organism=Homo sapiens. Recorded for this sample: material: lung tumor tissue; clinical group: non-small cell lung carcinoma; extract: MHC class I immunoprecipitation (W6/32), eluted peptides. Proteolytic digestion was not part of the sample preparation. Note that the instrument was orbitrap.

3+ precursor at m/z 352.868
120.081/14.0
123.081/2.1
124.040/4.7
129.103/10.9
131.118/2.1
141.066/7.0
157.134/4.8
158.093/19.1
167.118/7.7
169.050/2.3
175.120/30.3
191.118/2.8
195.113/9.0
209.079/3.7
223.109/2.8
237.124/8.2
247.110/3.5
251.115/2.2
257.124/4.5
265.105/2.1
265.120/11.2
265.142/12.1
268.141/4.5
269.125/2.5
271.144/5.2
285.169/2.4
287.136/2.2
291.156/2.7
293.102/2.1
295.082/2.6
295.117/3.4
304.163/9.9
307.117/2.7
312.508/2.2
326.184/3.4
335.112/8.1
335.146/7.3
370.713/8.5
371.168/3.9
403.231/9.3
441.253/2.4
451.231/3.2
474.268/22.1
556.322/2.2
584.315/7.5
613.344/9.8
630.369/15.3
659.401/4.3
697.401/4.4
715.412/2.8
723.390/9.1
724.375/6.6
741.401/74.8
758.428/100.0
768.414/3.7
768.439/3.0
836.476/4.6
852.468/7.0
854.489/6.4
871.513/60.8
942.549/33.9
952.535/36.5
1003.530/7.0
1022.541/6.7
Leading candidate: NALQRAVER (confidence 99%)
Calculated monoisotopic mass: 1055.5836 Da | Share of listed intensity explained: 59% | Backbone bonds with an ion: 8 of 8 | Residues whose order the peaks leave open: none
Assignments: a2 = 158.093; y1 = 175.120; int QR = 285.169; y2-NH3 = 287.136; y2 = 304.163; y6-H2O 2+ = 370.713; y3 = 403.231; y4 = 474.268; y5-NH3 = 613.344; y5 = 630.369; y6-NH3 = 741.401; y6 = 758.428; y7-NH3 = 854.489; y7 = 871.513; y8 = 942.549